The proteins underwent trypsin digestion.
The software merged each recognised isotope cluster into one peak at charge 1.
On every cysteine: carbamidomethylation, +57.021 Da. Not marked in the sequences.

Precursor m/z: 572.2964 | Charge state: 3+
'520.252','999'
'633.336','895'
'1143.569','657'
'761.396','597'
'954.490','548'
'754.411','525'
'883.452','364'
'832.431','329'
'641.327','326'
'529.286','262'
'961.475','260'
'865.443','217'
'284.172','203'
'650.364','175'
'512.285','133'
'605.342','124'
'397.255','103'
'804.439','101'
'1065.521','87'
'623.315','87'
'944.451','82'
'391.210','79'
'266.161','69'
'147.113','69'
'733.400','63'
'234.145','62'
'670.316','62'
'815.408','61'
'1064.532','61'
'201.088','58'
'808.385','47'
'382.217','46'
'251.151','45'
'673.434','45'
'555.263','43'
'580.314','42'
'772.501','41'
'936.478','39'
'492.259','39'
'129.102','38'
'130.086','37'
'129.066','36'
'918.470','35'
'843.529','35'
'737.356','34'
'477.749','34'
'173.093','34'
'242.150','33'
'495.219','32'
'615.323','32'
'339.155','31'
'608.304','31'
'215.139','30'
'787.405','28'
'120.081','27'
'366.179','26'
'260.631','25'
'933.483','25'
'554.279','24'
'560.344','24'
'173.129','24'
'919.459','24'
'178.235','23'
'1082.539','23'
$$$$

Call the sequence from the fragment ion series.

Converting the precursor at m/z 572.2964 (3+) to neutral mass gives 1713.867 Da.

Series: y; read from: C-terminus; start: water plus a proton (19.018):
y1 147.113: +128.095 = K
y2 284.172: +137.059 = H
y3 397.255: +113.083 = L/I
y4 512.285: +115.030 = D
y5 641.327: +129.042 = E
y6 754.411: +113.084 = L/I
y7 883.452: +129.041 = E
y8 954.490: +71.038 = A
Gap from the last y ion to MH+: 760.38 = residues not identified by this step

b ions, from the N-terminus, starting at a proton (1.007):
b(n) 391.210: +390.203 = residues not identified by this step
b(n) 520.252: +129.042 = E
b(n) 633.336: +113.084 = L/I
b(n) 761.396: +128.060 = Q
b(n) 832.431: +71.035 = A
b(n) 961.475: +129.044 = E

The steps fix [390.203]ELQAELEDLHK, where a mass stands for residues that they leave open. Mass does not tell L from I, so L stands for either.

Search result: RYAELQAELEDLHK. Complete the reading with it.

RYA weighs 390.202, for the gap of 390.203.
Total: 1713.869 Da calculated, 1713.867 Da from the precursor.

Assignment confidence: almost certain
Assigned peaks:
520.25 b4
633.34 b5
761.40 b6
954.49 y8
754.41 y6
883.45 y7
832.43 b7
641.33 y5
961.48 b8
865.44 y7-H2O
284.17 y2
512.29 y4
605.34 a5
397.26 y3
804.44 a7
1065.52 y9-NH3
623.32 y5-H2O
944.45 b8-NH3
391.21 b3
266.16 y2-H2O
147.11 y1
733.40 a6
815.41 b7-NH3
1064.53 y9-H2O
201.09 int. AE
251.15 int. LH
936.48 y8-H2O
492.26 a4
129.10 y1-H2O
130.09 y1-NH3
477.75 y8 2+
173.09 int. AE-CO
242.15 int. LQ
495.22 int. EDLH
615.32 b5-H2O
366.18 int. DLH
260.63 b4 2+
933.48 a8